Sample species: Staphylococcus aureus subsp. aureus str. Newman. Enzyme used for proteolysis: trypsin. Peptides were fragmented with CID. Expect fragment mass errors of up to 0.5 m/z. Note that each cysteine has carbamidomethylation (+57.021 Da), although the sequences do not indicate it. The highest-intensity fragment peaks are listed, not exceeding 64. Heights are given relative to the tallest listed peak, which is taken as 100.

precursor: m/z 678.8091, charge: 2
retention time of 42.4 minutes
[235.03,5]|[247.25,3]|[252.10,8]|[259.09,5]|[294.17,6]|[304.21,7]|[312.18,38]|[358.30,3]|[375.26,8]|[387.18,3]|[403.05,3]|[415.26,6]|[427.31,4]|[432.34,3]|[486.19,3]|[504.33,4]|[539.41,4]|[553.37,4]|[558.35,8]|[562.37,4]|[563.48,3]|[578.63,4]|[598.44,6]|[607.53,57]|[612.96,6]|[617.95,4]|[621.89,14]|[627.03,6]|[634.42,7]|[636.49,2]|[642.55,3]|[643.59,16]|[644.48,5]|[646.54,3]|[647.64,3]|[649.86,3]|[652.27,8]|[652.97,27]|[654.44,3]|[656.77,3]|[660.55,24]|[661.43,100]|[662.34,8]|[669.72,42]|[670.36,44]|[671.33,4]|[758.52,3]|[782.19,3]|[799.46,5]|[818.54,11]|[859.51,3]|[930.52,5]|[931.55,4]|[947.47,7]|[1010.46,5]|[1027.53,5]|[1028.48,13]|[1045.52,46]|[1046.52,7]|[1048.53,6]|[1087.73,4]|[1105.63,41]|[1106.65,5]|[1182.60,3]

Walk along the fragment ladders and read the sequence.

For precursor m/z 678.8091 and charge 2+: neutral mass 1355.604 Da.

y series, C-terminal residue first, counted from water plus a proton (19.018):
y2 312.18: +293.16 = a gap that could be H + R
y3 427.31: +115.13 = D
y4 558.35: +131.04 = M
y6 818.54: +260.19 = a gap that could be E + M, or F + L/I, or L/I + M(+15.99), or P + Y
y7 947.47: +128.93 = E
y8 1048.53: +101.06 = T
y9 1105.63: +57.10 = G
Between the last y ion and the whole peptide (MH+): 250.98 = a gap that could be H + N

b series from the N-terminal end, starting value H+ (1.007):
b2 252.10: +251.09 = a gap that could be H + N
b? 539.41: +287.31 = a gap that could be M + R, or T + W
b? 799.46: +260.05 = a gap that could be E + M, or F + L/I, or L/I + M(+15.99), or P + Y
b? 1045.52: +246.06 = a gap that could be D + M, or F + V, or M(+15.99) + V
b? 1182.60: +137.08 = H
MH+ - H2O - last b ion: 156.00 = R

From these steps alone: [gap 251.09]GTE[gap 260.05]MDHR.

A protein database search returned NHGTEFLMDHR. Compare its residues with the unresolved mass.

251.09 Da is NH, whose residues add up to 251.102.
260.05 Da is FL, whose residues add up to 260.152.
Whole peptide: calculated 1355.604 Da, measured 1355.604.

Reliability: confident, 99%
Interpreted peaks: 235.03 = b2-NH3, 252.10 = b2, 294.17 = y2-H2O, 312.18 = y2, 427.31 = y3, 539.41 = b5, 558.35 = y4, 621.89 = y10(2+), 654.44 = y5-NH3, 669.72 = p-H2O(2+), 799.46 = b7, 818.54 = y6, 947.47 = y7, 1027.53 = b9-H2O, 1028.48 = b9-NH3, 1045.52 = b9, 1046.52 = b9 13C, 1048.53 = y8, 1105.63 = y9, 1106.65 = y9 13C, 1182.60 = b10